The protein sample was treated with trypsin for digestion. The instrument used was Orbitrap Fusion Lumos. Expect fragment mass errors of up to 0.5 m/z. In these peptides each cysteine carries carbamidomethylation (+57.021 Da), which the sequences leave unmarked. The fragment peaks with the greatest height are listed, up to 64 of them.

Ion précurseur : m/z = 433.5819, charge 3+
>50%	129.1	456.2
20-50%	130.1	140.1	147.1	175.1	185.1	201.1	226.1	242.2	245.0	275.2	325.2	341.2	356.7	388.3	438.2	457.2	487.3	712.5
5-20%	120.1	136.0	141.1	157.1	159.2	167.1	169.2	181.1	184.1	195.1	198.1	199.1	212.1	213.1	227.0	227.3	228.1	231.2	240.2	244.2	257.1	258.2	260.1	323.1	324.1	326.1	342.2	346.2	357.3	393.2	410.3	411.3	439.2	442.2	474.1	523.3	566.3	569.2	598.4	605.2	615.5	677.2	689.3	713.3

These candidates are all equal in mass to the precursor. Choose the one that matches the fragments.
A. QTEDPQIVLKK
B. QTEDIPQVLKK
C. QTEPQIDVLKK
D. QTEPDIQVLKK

The answer is B. For the b and y ions, the match counts are 7 for A, 10 for B, 7 for C and 8 for D.

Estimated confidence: secure
What each peak is: 129.1 y1-H2O | 147.1 y1 | 213.1 b2-NH3 | 257.1 y2-H2O | 258.2 y2-NH3 | 275.2 y2 | 356.7 y6 2+ | 388.3 y3 | 456.2 b8 2+ or b4-H2O | 474.1 b4 | 487.3 y4 | 615.5 y5 | 712.5 y6 | 713.3 y6 iso1